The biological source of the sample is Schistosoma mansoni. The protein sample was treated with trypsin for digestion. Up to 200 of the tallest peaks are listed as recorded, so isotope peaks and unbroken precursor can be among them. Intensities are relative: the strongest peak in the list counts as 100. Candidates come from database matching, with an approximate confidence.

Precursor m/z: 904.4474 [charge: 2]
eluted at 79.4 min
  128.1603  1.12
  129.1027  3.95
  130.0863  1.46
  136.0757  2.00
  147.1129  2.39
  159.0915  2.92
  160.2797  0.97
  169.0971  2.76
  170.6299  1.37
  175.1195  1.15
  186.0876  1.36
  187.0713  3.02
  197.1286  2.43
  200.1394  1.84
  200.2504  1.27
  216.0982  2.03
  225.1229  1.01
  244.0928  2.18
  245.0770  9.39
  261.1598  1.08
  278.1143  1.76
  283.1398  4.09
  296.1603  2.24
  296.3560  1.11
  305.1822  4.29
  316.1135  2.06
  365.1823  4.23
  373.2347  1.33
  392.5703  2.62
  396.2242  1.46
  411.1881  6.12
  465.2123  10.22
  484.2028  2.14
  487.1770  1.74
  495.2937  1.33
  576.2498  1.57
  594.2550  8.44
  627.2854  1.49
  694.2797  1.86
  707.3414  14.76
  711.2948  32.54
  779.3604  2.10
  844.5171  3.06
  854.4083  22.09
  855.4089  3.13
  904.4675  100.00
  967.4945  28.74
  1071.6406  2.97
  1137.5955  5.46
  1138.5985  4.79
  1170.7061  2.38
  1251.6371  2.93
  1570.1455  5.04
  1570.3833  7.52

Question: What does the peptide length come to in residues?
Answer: Number of residues: 16.

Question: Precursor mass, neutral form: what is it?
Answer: Taking the proton mass 1.00728 off the m/z and then multiplying by 2 gives 1806.880 Da.

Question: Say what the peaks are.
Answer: 129.10 y1-H2O, 130.09 y1-NH3, 147.11 y1, 187.07 int AD, 200.14 y2-H2O, 216.10 int EN-CO, 225.12 b2-NH3, 244.09 int EN, 245.08 int DE, 261.16 int LF, 296.16 b3-NH3, 305.18 y3, 316.11 int ADE, 411.19 b4-NH3, 465.21 y4, 576.25 y5-H2O, 594.26 y5, 707.34 y6, 711.29 b7-NH3, 854.41 y7, 855.41 y7 M+1, 967.49 y8, 1137.60 y10, 1138.60 y10 M+1, 1251.64 y11

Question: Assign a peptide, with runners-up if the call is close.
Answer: QLADENGLLFLEC(+57.02)SAK
Reliability: 99%

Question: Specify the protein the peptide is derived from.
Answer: Ras-related protein Rab-14 (C4PY91), residues 142 to 157.

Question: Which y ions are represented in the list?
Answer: y1, y3, y4, y5, y6, y7, y8, y10 and y11.

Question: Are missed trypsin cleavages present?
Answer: Zero.

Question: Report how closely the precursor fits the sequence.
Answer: Error in ppm: -1.1 (calculated m/z 904.4484).